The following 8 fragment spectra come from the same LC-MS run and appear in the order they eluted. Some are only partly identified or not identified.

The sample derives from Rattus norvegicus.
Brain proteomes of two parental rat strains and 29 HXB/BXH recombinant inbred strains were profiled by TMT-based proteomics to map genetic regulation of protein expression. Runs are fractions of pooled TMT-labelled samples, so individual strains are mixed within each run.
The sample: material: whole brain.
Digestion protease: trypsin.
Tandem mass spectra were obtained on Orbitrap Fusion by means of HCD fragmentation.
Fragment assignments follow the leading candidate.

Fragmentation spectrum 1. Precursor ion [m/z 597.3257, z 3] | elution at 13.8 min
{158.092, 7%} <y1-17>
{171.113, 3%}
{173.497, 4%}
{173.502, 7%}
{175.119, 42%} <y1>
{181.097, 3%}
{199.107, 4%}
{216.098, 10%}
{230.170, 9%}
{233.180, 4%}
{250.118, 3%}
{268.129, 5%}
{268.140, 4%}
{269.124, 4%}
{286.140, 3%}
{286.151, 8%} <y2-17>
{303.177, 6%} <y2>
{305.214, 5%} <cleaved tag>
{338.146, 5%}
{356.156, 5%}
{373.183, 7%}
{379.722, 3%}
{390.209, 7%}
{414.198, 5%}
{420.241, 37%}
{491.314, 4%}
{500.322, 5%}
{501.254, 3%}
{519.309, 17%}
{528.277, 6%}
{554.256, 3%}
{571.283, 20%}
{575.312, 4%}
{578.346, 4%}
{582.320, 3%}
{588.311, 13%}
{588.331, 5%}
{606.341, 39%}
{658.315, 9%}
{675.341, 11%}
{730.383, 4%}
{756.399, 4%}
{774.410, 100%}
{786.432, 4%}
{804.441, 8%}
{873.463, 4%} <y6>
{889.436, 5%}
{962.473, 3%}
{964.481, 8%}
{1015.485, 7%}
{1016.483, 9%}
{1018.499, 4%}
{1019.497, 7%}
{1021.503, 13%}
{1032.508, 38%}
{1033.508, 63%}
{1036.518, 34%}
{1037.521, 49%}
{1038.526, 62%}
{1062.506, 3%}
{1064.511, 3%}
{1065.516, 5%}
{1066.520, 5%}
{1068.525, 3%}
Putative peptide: [TMTpro]-AVQADQERERQR (55%); else [TMTpro]-GSWTHRGRSASGAR (10%)
The evidence is split between these peptides.
Measured neutral mass: 1788.955 Da

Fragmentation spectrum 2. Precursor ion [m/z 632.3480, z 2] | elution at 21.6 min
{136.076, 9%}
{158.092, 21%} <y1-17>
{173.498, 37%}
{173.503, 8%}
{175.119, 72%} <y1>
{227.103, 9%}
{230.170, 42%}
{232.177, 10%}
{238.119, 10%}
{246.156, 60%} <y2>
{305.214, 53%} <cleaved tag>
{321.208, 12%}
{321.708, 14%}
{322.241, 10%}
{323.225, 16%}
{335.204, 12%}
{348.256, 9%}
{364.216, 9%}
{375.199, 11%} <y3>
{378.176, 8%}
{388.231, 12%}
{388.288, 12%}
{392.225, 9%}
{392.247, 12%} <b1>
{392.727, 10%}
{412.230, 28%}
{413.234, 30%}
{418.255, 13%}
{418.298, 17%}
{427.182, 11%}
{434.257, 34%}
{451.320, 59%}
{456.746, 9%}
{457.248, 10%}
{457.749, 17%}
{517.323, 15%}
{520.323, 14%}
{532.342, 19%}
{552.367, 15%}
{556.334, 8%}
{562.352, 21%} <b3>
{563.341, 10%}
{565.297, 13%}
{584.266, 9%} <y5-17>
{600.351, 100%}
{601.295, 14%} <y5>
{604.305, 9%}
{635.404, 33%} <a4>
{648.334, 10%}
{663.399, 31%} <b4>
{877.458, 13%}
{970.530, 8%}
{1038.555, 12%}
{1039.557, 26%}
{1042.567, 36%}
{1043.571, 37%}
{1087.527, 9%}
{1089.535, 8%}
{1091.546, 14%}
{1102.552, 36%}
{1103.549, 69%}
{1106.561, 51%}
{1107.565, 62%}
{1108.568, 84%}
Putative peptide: [TMTpro]-SGLTPEEAR (85%)
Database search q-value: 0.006 | Measured neutral mass: 1262.681 Da

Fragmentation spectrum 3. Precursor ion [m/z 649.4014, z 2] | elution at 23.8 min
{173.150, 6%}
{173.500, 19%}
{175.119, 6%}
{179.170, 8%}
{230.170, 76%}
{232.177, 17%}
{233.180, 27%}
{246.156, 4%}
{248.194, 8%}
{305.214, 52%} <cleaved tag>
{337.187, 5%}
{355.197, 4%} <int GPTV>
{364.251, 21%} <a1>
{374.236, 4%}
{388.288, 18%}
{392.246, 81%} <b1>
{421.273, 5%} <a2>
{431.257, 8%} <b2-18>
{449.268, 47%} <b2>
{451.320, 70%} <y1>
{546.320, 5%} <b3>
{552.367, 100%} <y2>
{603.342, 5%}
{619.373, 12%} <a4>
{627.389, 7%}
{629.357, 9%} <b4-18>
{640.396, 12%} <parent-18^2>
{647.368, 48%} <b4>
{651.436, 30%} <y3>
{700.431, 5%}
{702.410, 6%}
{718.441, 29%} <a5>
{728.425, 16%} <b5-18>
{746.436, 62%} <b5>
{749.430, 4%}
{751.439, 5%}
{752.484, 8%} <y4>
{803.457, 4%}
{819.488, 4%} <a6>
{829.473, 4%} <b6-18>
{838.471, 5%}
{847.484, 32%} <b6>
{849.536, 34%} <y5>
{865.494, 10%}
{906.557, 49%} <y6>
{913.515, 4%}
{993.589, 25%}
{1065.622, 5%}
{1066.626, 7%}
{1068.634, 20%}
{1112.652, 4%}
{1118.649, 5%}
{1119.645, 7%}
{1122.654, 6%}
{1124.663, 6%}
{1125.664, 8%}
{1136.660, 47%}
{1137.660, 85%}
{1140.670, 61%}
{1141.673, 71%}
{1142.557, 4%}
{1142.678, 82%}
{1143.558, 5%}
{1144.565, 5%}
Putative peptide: [TMTpro]-SGPTVTK[TMTpro] (90%)
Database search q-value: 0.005 | Protein: Probable ATP-dependent RNA helicase DDX46 (Ddx46, Q62780) | Measured neutral mass: 1296.788 Da

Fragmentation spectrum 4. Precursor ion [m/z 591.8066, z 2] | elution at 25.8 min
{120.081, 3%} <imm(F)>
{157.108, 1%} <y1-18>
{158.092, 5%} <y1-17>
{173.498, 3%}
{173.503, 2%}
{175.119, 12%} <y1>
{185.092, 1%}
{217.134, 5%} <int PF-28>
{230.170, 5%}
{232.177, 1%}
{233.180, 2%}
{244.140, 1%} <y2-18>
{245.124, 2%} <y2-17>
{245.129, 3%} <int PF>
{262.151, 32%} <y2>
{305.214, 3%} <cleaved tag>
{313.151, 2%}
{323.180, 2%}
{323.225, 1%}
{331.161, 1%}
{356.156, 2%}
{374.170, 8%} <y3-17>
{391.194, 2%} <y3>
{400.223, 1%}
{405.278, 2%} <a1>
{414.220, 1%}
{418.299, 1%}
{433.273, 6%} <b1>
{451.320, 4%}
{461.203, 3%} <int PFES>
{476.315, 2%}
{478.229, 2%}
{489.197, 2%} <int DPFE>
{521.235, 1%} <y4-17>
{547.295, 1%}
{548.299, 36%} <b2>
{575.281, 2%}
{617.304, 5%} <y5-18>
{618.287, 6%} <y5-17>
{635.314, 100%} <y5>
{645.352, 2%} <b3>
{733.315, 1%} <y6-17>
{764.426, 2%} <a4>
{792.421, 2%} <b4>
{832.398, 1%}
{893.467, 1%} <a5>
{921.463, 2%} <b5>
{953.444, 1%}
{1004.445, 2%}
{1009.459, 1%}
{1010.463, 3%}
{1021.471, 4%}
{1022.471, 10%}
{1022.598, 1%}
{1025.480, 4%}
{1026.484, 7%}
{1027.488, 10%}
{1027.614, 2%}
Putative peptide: [TMTpro]-QDPFESR (85%)
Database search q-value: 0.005 | Protein: Oxysterol-binding protein (Osbpl11, A6IRL8) | Measured neutral mass: 1181.599 Da

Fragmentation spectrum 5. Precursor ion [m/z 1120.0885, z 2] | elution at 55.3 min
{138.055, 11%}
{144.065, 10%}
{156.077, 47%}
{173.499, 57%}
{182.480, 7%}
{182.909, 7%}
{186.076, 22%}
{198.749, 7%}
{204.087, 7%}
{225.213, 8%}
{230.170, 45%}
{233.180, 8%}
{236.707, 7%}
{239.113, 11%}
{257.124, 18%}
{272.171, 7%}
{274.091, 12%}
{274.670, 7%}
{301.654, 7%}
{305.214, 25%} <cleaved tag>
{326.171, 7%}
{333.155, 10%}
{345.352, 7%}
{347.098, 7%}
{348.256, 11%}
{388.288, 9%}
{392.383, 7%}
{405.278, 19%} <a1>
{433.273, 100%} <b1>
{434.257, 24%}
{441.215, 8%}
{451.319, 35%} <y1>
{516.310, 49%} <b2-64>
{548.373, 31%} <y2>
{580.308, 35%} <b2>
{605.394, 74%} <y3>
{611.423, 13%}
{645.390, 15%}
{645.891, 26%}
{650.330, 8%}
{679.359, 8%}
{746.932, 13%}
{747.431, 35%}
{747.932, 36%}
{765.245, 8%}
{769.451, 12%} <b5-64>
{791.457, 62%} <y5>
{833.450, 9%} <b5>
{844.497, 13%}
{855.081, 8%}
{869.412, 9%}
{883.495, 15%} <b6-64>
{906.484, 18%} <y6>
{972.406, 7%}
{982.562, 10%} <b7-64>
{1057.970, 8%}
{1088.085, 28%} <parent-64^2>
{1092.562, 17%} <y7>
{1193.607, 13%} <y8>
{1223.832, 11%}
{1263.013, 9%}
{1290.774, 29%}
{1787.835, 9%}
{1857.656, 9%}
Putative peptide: [TMTpro]-QM[Oxidation]PGVNVTWDGEGPK[TMTpro] (99%)
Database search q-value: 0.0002 | Measured neutral mass: 2238.162 Da

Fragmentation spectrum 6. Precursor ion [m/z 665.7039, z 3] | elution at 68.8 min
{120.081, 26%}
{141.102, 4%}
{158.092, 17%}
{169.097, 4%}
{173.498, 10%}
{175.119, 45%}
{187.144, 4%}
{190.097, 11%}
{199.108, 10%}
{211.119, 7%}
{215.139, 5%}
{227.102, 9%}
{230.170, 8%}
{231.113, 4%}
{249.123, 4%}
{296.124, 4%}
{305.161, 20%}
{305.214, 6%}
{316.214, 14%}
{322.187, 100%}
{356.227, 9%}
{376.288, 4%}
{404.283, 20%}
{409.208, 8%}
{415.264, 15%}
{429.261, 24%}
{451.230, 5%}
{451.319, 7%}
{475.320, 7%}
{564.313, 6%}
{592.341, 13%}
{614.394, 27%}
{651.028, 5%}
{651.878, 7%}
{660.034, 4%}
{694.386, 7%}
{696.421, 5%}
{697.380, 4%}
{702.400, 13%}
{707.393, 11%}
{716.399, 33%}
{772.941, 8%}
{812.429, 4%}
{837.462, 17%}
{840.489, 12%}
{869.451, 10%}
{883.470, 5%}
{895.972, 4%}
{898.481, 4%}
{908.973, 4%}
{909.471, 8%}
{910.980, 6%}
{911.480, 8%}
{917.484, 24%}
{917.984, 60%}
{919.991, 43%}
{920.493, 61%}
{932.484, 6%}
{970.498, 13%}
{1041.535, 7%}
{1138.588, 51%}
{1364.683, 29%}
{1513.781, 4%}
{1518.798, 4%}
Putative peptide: none found
Measured neutral mass: 1994.090 Da

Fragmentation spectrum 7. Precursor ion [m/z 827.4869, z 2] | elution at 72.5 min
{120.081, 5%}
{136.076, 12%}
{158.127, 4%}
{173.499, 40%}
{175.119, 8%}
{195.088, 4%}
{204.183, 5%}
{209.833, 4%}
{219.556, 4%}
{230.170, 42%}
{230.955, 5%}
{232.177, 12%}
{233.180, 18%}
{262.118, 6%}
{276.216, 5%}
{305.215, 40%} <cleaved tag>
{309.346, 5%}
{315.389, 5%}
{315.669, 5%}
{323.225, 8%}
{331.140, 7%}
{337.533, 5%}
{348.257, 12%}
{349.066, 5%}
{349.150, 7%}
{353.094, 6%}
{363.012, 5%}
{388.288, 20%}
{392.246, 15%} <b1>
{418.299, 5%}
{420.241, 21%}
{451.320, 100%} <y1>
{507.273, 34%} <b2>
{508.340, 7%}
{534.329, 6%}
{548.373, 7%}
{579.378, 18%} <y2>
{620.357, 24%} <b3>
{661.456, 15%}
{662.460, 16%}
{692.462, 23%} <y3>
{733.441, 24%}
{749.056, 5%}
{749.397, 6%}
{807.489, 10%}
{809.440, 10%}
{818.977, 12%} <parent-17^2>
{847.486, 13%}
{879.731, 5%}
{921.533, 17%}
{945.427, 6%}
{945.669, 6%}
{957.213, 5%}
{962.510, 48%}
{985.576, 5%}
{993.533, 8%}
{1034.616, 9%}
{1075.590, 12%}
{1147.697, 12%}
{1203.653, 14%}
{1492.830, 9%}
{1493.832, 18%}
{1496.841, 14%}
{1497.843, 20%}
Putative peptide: [TMTpro]-SDLGERLQK[TMTpro] (60%)
Measured neutral mass: 1652.959 Da

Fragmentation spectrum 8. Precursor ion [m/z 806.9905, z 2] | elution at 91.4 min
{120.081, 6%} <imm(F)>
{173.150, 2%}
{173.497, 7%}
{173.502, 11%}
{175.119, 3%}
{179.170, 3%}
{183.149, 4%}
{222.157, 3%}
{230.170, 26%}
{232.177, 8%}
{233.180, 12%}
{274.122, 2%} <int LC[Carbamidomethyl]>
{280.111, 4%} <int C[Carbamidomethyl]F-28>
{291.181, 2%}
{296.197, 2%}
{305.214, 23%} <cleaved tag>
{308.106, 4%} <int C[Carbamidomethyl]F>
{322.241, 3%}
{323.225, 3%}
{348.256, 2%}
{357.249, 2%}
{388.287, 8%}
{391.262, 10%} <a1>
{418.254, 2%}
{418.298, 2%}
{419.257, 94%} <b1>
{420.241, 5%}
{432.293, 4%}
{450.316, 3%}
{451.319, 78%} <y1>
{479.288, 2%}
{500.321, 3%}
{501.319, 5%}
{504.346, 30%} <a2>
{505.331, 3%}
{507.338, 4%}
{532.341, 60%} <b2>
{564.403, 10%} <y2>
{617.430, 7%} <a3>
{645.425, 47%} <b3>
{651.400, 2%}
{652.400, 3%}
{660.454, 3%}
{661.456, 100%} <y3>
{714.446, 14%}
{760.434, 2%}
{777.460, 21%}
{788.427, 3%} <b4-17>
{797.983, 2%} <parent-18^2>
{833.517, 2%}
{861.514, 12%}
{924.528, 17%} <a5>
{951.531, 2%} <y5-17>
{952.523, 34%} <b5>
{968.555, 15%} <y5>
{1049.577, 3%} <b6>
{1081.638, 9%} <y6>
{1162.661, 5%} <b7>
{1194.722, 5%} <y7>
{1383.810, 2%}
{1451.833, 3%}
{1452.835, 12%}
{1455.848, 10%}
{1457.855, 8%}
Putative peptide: [TMTpro]-NILC[Carbamidomethyl]FPIK[TMTpro] (80%)
Measured neutral mass: 1611.966 Da